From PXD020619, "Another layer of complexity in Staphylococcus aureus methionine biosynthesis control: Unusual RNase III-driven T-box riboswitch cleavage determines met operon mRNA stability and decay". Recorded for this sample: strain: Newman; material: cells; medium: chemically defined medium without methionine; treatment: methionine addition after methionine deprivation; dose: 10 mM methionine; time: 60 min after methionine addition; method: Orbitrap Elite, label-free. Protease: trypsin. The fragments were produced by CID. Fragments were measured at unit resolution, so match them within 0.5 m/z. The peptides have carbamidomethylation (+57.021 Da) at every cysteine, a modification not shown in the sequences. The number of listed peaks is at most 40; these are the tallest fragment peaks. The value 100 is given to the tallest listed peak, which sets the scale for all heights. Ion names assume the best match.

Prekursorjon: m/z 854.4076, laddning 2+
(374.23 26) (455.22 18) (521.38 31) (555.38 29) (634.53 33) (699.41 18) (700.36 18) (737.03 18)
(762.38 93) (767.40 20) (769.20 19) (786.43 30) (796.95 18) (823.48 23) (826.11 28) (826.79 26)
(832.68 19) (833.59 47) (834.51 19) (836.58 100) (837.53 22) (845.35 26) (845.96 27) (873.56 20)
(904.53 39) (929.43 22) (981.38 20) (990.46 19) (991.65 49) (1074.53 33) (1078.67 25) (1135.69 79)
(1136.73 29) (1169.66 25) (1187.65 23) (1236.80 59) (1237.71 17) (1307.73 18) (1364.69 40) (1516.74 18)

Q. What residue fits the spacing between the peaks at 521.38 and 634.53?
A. The two peaks differ by 113.15; this matches leucine or isoleucine (L/I), residue mass 113.08.

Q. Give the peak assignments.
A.
374.23: y3
455.22: b6-NH3
521.38: y4
555.38: b7-H2O
634.53: y5
699.41: b9-H2O
700.36: b9-NH3
762.38: y6
769.20: y16(2+)
786.43: b10-H2O
826.11: y17(2+)
833.59: y7
834.51: y7 iso1
845.35: precursor-H2O(2+)
904.53: y8
929.43: b12-NH3
991.65: y9
1074.53: b13
1078.67: y10
1135.69: y11
1136.73: y11 iso1
1169.66: b14-H2O
1187.65: b14
1236.80: y12
1237.71: y12 iso1
1307.73: y13
1364.69: y14
1516.74: b17-NH3

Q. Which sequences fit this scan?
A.
- GNTAGATGSSAAQIM[+15.9949]AQR [very strong]